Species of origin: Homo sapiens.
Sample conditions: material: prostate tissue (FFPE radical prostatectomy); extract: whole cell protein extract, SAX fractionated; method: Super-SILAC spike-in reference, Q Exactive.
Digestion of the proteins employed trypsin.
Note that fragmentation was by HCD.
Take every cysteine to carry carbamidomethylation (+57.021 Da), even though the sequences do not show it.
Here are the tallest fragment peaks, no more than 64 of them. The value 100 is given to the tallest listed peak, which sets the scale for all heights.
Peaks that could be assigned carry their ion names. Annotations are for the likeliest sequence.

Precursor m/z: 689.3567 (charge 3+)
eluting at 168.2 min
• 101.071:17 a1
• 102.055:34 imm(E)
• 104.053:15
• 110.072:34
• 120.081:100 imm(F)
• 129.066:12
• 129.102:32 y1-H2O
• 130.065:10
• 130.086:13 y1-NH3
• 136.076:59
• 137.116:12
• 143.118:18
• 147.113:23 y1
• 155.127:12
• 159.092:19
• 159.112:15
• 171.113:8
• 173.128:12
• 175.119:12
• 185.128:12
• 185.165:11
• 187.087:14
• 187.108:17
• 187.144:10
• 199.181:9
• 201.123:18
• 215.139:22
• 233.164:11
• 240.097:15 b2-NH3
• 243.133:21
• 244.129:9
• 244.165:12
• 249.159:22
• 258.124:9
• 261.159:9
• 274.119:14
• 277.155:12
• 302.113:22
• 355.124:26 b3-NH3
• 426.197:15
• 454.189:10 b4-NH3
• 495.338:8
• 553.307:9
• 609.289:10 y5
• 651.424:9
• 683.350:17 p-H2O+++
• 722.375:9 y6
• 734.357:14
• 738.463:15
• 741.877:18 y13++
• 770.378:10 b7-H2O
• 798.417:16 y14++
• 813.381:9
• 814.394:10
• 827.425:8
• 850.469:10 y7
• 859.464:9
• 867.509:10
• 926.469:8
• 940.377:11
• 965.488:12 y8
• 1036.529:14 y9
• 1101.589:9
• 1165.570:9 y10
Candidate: QQDVLGFLEAN(+0.98)KIGFEEK, probability 0.99
Mods: deamidation on N11
Chemical formula: C93H144N22O31
Precursor mass error: +5.6 ppm
Matched intensity: 38%
Taxon: Homo sapiens
Order not shown by the fragments: Q1-V4, G6-L8, G14-E17